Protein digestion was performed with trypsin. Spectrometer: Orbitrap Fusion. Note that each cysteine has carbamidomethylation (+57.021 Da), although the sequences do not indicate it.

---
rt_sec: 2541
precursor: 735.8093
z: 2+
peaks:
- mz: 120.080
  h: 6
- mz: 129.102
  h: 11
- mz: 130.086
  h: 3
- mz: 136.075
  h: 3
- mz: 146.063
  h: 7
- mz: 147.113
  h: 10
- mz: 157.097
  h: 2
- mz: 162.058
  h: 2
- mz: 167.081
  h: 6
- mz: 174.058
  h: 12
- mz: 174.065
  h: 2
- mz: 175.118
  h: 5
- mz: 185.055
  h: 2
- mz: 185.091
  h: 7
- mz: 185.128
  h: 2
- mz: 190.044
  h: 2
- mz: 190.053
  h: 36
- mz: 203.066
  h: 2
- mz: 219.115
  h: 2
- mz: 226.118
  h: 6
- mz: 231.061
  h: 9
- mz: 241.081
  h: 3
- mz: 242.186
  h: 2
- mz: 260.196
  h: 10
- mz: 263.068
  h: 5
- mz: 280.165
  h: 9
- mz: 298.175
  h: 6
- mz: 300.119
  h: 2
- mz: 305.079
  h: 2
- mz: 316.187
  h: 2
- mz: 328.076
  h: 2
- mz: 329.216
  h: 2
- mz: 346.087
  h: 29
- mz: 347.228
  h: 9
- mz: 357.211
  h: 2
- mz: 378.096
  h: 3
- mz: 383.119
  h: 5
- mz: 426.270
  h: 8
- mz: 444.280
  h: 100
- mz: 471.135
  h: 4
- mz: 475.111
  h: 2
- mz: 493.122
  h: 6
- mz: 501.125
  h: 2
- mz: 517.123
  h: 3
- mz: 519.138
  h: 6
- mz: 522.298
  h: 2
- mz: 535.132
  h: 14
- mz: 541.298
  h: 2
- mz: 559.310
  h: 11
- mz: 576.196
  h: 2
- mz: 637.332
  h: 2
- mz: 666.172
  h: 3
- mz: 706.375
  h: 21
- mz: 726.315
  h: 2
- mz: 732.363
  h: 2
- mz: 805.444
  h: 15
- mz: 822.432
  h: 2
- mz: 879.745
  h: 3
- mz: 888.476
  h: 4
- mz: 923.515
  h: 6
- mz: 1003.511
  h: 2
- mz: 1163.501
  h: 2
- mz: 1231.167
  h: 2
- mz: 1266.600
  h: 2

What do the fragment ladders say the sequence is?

The 2+ precursor ion, m/z 735.8093, has neutral mass 1469.604 Da.

y ladder, starting at 19.018 for water plus a proton, read from the C-terminus:
y1 147.113: +128.095 = K
y2 260.196: +113.083 = L/I
y3 347.228: +87.032 = S
y4 444.280: +97.052 = P
y5 559.310: +115.030 = D
y6 706.375: +147.065 = F
y7 805.444: +99.069 = V
Last y ion to whole peptide (MH+): 665.17 = an open gap

b series, N-terminal residue first, counted from a proton (1.007):
b1 190.053: +189.046 = M(+15.99) with the terminal +42.01
b2 305.079: +115.026 = D
b4 535.132: +230.053 = maybe D + D
b5 666.172: +131.040 = M

Reading, N- to C-terminus: (+42.01)-M(+15.99)D[230.053]MVFDPSLK (unresolved stretches are given as masses). Read L as L or I.

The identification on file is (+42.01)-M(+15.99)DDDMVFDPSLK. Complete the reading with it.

The gap of 230.053 is DD, calculated 230.054.
Total: 1469.605 Da calculated, 1469.604 Da from the precursor.

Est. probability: 0.90
Not ruled out: (+42.01)-MDDDM(+15.99)VFDPSLK (0.10)
Interpreted peaks under the best match: imm. F 120.080 | y1-H2O 129.102 | y1-NH3 130.086 | y1 147.113 | int PS-CO 157.097 | a1 162.058 | int PS-H2O 167.081 | int PS 185.091 | b1 190.053 | int DD-CO 203.066 | int DD 231.061 | b2-CH4SO 241.081 | y2-H2O 242.186 | y2 260.196 | int PSL-H2O 280.165 | int PSL 298.175 | int DPS 300.119 | b2 305.079 | y3-H2O 329.216 | int DDD 346.087 | y3 347.228 | y4-H2O 426.270 | y4 444.280 | b4-CH4SO 471.135 | b4-H2O 517.123 | b4 535.132 | y5-H2O 541.298 | y5 559.310 | b5 666.172 | y6 706.375 | y7 805.444